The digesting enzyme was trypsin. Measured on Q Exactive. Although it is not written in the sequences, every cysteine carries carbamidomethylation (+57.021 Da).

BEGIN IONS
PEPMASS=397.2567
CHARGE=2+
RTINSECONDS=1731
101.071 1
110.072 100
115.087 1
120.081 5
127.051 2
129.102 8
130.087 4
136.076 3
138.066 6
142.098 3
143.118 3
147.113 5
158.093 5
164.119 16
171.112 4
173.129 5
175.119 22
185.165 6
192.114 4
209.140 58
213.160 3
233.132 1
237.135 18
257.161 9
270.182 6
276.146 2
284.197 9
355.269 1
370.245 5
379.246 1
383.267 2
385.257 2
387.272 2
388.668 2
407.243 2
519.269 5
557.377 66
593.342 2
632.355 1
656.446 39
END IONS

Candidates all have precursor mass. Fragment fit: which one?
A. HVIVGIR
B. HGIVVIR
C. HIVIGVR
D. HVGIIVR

Answer: D
For the b and y ions, the match counts are 4 for A, 4 for B, 2 for C and 6 for D.

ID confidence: 95%
Explained peaks: 110.072 = imm H, 143.118 = int(GI-CO), 158.093 = y1-NH3, 171.112 = int(GI), 175.119 = y1, 185.165 = int(IV-CO), 209.140 = a2, 213.160 = int(IV), 237.135 = b2, 257.161 = y2-NH3, 270.182 = int(VGI), 276.146 = b3-H2O, 284.197 = int(GII), 370.245 = y3-NH3, 379.246 = a4, 383.267 = int(VGII), 387.272 = y3, 407.243 = b4, 557.377 = y5, 656.446 = y6